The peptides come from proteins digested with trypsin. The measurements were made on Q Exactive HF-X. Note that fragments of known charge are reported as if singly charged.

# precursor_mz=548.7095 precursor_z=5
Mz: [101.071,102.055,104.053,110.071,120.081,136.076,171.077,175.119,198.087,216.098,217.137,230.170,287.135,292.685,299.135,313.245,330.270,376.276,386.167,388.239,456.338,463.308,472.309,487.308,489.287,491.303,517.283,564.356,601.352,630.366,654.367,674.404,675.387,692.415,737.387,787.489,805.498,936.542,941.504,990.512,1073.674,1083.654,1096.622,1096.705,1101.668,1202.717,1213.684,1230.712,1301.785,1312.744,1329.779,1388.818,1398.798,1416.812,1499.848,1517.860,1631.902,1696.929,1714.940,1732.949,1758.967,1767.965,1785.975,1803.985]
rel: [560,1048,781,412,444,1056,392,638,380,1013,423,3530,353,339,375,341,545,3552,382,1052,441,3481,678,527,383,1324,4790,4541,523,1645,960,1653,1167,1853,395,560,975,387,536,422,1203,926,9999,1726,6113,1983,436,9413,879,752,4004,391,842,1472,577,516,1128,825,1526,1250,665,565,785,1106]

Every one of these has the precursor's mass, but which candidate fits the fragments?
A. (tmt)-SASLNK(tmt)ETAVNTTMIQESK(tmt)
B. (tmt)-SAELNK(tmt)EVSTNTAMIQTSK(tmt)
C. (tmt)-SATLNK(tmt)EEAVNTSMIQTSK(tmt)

Answer: B
Number of matched b and y ions: 3 for A, 17 for B and 12 for C.

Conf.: 0.99
Labelled peaks: 1230.712 [b7] | 1101.668 [b6] | 517.283 [b3] | 564.356 [y3] | 1329.779 [b8] | 376.276 [y1] | 230.170 [intact tag] | 463.308 [y2] | 1202.717 [a7] | 692.415 [y4] | 674.404 [y4-H2O] | 630.366 [b4] | 1714.940 [b12-H2O] | 1416.812 [b9] | 1732.949 [b12] | 1073.674 [a6] | 675.387 [y4-NH3] | 1631.902 [b11] | 1803.985 [b13] | 388.239 [b2] | 102.055 [imm. E] | 216.098 [internal TN] | 805.498 [y5] | 1083.654 [b6-H2O] | 1301.785 [a8] | 1398.798 [b9-H2O] | 1785.975 [b13-H2O] | 104.053 [imm. M] | 1312.744 [b8-NH3] | 472.309 [internal NK(tmt)] | 1499.848 [b10-H2O] | 101.071 [imm. Q] | 787.489 [y5-H2O] | 487.308 [internal K(tmt)E] | 601.352 [internal NK(tmt)E] | 1517.860 [b10] | 1213.684 [b7-NH3] | 1388.818 [a9] | 936.542 [y6] | 489.287 [a3] | 198.087 [internal TN-H2O] | 287.135 [internal NTA]